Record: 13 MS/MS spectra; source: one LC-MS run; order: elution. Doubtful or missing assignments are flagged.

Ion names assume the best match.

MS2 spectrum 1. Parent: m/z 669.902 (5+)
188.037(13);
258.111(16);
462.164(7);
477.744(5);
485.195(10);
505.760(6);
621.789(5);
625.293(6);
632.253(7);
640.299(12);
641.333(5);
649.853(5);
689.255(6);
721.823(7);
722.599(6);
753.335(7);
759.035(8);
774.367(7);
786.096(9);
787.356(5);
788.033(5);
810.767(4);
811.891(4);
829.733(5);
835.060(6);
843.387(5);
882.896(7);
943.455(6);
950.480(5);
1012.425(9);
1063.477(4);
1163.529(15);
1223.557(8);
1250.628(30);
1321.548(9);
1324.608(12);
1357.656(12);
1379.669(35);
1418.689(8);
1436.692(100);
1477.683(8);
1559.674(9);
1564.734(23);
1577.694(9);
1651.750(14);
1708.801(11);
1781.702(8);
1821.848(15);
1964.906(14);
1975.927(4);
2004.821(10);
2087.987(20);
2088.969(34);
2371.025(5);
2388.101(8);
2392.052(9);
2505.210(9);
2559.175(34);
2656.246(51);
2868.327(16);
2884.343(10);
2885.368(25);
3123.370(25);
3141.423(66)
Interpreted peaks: internal-P[Oxidation]GS = 258.111; b5 = 462.164; y20^3+ = 640.299; b8 = 689.255; y16-NH3^2+ = 774.367; y26^3+ = 835.060; y10 = 950.480; y13 = 1250.628; y14 = 1379.669; y15-H2O = 1418.689; y15 = 1436.692; y32-NH3^2+ = 1477.683; y16 = 1564.734; b35-NH3^2+ = 1577.694; y18 = 1708.801; y19 = 1821.848; y21 = 1975.927; y22 = 2088.969; y31 = 2884.343; y31 isotope = 2885.368; y34-H2O = 3123.370; y34 = 3141.423
Top candidate: GM[Oxidation]P[Oxidation]GSP[Oxidation]GGPGNDGKP[Oxidation]GPP[Oxidation]GSQGESGRP[Oxidation]GPP[Oxidation]GPSGPR
Assignment confidence: 30%

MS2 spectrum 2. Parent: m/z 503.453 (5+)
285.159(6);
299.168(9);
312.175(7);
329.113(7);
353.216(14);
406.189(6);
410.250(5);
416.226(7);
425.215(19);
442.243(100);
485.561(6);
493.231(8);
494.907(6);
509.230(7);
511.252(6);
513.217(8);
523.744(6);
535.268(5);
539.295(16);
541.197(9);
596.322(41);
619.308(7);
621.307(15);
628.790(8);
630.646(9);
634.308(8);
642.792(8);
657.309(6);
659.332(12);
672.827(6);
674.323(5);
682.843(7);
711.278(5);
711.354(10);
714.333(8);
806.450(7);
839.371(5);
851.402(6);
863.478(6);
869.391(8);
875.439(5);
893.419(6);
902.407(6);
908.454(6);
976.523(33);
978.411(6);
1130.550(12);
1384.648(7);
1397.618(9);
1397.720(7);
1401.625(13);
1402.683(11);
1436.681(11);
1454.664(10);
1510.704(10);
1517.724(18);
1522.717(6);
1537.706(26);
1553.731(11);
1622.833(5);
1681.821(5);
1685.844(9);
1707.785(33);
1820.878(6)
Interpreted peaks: y4-NH3 = 425.215; y4 = 442.243; internal-PP[Oxidation]GKD = 511.252; y5 = 539.295; y6 = 596.322; y14^2+ = 672.827; y8 = 806.450; y18^2+ = 851.402; y9 = 863.478; y10 = 976.523; y24^2+ = 1130.550; y15-NH3 = 1384.648; b17 = 1537.706; b19 = 1707.785
Top candidate: GPVGPHGPP[Oxidation]GKDGSSGHP[Oxidation]GPIGPP[Oxidation]GPR
Assignment confidence: 35%

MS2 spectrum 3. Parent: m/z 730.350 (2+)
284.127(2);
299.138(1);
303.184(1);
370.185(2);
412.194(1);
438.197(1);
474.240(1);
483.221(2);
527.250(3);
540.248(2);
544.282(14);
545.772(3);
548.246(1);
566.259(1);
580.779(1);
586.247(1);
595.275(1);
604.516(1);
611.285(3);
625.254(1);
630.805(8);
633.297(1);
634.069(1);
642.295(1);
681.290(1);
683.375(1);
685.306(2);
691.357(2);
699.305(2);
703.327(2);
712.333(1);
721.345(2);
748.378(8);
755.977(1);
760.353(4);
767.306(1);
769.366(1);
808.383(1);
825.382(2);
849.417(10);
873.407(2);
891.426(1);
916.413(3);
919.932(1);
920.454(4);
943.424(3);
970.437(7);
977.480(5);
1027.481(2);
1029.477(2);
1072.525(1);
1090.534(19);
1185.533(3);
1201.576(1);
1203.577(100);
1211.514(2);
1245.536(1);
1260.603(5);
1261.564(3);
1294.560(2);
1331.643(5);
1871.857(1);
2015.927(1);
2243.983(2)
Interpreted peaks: internal-GP[Oxidation]P[Oxidation] = 284.127; y3 = 303.184; b6 = 483.221; y6-NH3 = 527.250; b7 = 540.248; y6 = 544.282; y12^2+ = 545.772; b8 = 611.285; y14^2+ = 630.805; y7 = 691.357; b9 = 712.333; parent-H2O^2+ = 721.345; y8 = 748.378; b10 = 769.366; y9 = 849.417; b11 = 916.413; y10 = 920.454; y11 = 977.480; b12 = 1029.477; y12-H2O = 1072.525; y12 = 1090.534; y13 = 1203.577; y14 = 1260.603; y15 = 1331.643
Top candidate: GAAGP[Oxidation]P[Oxidation]GATGFP[Oxidation]GAAGR
Assignment confidence: 90%

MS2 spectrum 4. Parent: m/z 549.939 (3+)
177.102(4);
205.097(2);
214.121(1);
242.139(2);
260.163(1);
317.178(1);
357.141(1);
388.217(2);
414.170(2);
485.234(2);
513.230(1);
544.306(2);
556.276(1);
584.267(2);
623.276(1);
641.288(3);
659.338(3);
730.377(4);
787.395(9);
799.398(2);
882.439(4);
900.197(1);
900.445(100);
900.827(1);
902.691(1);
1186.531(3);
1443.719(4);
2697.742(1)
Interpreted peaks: a2 = 177.102; b2 = 205.097; y2 = 260.163; y3 = 317.178; y4 = 388.217; y16 = 1443.719
Top candidate: GFSGLDGAKGDTGPAGP[Oxidation]K
Assignment confidence: 35%

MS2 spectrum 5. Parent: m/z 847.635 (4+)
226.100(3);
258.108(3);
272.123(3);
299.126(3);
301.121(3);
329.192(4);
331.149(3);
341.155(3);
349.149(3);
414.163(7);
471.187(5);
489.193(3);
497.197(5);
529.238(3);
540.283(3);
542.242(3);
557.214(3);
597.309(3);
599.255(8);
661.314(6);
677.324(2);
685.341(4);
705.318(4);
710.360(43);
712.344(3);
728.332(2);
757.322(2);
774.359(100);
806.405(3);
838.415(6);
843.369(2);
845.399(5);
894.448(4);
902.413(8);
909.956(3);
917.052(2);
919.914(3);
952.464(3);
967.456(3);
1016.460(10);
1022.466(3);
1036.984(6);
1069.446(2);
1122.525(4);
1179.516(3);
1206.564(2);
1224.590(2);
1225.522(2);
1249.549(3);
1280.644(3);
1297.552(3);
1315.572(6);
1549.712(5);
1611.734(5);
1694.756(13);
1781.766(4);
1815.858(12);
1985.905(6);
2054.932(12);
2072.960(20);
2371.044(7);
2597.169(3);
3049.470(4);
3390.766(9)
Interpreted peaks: no assignments
Top candidate: unassigned

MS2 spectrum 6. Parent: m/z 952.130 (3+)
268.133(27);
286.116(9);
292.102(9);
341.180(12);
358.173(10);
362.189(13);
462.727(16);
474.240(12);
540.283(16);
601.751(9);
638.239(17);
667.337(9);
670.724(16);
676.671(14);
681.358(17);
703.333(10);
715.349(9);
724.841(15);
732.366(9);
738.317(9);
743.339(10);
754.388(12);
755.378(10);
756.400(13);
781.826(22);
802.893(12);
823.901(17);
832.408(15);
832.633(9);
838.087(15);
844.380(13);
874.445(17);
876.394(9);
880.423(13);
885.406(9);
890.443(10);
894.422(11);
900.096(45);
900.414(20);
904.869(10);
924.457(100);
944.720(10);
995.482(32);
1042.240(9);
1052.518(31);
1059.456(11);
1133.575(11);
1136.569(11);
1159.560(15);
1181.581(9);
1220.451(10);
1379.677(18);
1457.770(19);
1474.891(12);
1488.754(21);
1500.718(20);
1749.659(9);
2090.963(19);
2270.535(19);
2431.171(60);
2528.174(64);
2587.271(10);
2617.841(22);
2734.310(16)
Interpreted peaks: internal-P[Oxidation]GAV = 341.180; internal-GKDG = 358.173; y10^2+ = 462.727; y8 = 754.388; y31^3+ = 900.096; y10 = 924.457; y11 = 995.482; y12 = 1052.518; y27^2+ = 1159.560; y16 = 1379.677; y24 = 2090.963; y28 = 2431.171; y29 = 2528.174
Top candidate: GVP[Oxidation]GPP[Oxidation]GAVGPAGKDGEAGAQGAP[Oxidation]GPAGPAGER
Assignment confidence: 35%

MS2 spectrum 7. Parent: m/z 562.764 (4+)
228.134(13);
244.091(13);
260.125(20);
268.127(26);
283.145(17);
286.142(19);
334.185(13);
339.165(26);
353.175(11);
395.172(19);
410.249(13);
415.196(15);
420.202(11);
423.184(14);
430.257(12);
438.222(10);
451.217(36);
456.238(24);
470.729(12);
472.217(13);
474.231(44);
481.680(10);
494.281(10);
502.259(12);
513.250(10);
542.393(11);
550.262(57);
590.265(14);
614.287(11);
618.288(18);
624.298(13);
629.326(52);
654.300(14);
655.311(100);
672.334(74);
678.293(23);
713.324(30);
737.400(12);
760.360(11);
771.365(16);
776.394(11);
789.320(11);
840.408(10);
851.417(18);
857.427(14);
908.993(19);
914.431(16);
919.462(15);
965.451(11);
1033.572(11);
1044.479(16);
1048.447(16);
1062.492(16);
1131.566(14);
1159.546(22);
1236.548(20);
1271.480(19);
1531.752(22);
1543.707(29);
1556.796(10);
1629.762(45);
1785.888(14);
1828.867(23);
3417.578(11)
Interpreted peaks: b4 = 283.145; y7-NH3^2+ = 395.172; y8-H2O^2+ = 451.217; y4 = 474.231; b7 = 550.262; y6 = 678.293; b9 = 760.360; y7-NH3 = 789.320; b13-H2O = 1044.479; b13 = 1062.492; b14 = 1159.546
Top candidate: GPAGPP[Oxidation]GPP[Oxidation]GTSGPP[Oxidation]GLQGM[Oxidation]P[Oxidation]GER
Assignment confidence: 30%

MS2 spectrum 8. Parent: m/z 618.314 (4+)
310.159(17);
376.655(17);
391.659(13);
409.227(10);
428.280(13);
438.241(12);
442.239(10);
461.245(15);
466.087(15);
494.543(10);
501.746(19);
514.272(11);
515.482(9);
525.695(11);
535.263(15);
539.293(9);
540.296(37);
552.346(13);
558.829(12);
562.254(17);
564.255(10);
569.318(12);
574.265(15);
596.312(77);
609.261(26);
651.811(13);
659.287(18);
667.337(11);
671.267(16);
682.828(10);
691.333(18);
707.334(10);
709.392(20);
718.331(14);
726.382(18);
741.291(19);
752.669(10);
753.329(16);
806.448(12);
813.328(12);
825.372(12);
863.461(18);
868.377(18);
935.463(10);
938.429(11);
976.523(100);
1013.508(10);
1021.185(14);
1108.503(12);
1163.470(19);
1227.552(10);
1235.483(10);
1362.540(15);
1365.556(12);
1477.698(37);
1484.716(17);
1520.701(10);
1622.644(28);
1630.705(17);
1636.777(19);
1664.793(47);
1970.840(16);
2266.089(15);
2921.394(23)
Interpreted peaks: y4 = 442.239; y5 = 539.293; y6 = 596.312; b8-H2O = 609.261; b16^2+ = 691.333; y7 = 709.392; y8 = 806.448; y9 = 863.461; y10 = 976.523; b17-NH3 = 1477.698; a19 = 1636.777; b19 = 1664.793
Top candidate: GPP[Oxidation]GSAGSP[Oxidation]GKDGLNGLP[Oxidation]GPIGPP[Oxidation]GPR
Assignment confidence: 35%

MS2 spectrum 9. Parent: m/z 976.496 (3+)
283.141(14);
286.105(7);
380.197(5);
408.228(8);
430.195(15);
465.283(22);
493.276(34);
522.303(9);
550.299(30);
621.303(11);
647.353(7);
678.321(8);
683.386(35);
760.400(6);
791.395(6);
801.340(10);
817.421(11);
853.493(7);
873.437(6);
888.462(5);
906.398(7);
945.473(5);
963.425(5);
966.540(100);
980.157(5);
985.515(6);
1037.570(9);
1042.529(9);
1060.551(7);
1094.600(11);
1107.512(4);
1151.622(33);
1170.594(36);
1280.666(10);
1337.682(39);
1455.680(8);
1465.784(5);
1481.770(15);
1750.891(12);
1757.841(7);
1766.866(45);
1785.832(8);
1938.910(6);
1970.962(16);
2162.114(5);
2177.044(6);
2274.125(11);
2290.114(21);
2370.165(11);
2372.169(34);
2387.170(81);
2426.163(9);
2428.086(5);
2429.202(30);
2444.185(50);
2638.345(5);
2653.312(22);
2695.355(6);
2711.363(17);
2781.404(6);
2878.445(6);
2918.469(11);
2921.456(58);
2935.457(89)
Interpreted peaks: no assignments
Top candidate: none found

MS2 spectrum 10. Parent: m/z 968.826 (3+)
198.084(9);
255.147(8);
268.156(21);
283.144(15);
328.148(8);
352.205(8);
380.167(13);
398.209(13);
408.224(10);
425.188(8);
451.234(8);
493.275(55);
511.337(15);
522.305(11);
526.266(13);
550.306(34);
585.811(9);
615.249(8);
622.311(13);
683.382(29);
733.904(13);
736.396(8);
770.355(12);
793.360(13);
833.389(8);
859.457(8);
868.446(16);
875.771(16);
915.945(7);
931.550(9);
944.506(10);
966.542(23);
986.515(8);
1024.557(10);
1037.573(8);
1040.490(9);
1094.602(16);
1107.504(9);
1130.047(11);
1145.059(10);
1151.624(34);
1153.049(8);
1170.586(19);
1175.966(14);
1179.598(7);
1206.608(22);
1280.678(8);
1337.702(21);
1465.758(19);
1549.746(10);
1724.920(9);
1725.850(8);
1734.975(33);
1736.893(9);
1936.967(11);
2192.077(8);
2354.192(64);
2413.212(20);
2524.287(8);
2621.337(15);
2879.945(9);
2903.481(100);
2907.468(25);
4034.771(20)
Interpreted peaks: y2-NH3 = 255.147; b4 = 283.144; internal-PGDK = 398.209; internal-PAGQP = 451.234; b6 = 493.275; a7 = 522.305; b7 = 550.306; y7 = 683.382; b20-H2O^2+ = 868.446; y10 = 966.542; y11 = 1037.573; y12 = 1094.602; y13 = 1151.624; b14 = 1170.586; y27^2+ = 1206.608; y14 = 1280.678; y15 = 1337.702; y16 = 1465.758; b18-H2O = 1549.746
Top candidate: GPAGPIGPP[Oxidation]GPAGQPGDKGEGGAP[Oxidation]GLP[Oxidation]GIAGPR
Assignment confidence: 30%
Other candidates: GPAGPIGPPGPAGQP[Oxidation]GDKGEGGAP[Oxidation]GLP[Oxidation]GIAGPR (5%)
The peaks do not settle the modification site.

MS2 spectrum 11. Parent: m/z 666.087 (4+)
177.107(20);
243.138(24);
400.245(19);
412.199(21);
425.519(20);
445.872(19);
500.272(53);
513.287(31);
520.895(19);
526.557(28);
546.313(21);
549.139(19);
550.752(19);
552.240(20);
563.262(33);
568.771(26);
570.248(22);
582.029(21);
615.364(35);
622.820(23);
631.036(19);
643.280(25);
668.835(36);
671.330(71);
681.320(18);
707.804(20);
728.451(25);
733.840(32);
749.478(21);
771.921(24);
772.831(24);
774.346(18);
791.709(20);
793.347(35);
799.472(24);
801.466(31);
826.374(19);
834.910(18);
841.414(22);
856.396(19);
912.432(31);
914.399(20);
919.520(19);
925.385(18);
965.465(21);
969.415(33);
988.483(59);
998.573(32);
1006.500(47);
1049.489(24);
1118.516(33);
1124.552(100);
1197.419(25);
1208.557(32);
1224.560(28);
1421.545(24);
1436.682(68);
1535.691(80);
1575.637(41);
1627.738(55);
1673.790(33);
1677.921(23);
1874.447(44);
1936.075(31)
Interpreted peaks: y7^2+ = 400.245; b12^2+ = 568.771; y5 = 615.364; y6 = 728.451; y7 = 799.472; y9 = 998.573; b11 = 1049.489; b12-H2O = 1118.516; b16 = 1535.691
Top candidate: YGGDGSKGP[Oxidation]TISAQEAQAQAILQQAR
Assignment confidence: 35%

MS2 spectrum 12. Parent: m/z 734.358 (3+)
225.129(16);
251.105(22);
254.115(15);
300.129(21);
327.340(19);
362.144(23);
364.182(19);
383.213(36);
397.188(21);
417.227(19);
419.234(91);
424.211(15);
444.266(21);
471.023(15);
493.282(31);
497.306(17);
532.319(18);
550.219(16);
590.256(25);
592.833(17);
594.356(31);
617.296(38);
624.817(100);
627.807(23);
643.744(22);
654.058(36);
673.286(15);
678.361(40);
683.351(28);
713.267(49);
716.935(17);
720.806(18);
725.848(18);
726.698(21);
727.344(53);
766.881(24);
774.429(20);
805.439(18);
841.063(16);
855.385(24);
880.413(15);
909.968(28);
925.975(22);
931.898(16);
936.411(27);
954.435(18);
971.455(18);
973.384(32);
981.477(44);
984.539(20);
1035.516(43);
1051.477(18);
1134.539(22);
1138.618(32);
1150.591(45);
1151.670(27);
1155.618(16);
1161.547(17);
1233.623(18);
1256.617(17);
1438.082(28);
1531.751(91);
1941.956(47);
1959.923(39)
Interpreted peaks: y3 = 419.234; y4 = 532.319; b11-H2O = 936.411; b11 = 954.435; y19-H2O^2+ = 971.455; b12 = 1051.477; y10 = 1150.591; y19 = 1959.923
Top candidate: AGLP[Oxidation]GSDGP[Oxidation]P[Oxidation]GPP[Oxidation]GTSLM[Oxidation]LPFR
Assignment confidence: 30%

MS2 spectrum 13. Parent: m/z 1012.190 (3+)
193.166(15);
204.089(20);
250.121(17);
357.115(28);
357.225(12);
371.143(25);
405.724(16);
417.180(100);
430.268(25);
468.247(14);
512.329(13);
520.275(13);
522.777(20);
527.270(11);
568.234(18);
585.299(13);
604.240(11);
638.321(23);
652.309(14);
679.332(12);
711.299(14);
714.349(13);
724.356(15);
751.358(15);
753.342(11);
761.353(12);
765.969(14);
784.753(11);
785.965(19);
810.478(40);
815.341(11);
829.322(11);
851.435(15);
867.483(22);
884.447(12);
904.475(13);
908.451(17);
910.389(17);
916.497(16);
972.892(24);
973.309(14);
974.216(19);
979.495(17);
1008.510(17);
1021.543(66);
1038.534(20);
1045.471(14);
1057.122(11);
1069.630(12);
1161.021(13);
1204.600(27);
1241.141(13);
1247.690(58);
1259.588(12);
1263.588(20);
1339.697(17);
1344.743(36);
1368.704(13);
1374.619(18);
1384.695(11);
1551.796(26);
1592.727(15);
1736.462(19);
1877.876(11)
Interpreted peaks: y4 = 430.268; y8 = 810.478; b9 = 851.435; y9 = 867.483; b10 = 908.451; b11 = 1021.543; y27-NH3^2+ = 1241.141; y13 = 1247.690; y14 = 1344.743
Top candidate: GIP[Oxidation]GPVGEQGLP[Oxidation]GAAGQDGPP[Oxidation]GPLGPP[Oxidation]GLP[Oxidation]GLK
Assignment confidence: 30%

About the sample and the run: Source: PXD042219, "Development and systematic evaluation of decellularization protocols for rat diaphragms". Source species: Rattus norvegicus. The study compares decellularization protocols for rat diaphragms using 1% or 0.1% sodium dodecyl sulfate or 4% sodium deoxycholate, applied by orbital shaking or retrograde perfusion through the vena cava. Decellularized matrices were assessed by DNA quantification, biomechanics, histology, electron microscopy and proteomics. The protein sample was treated with trypsin for digestion. Measurements were performed with impact II as the instrument.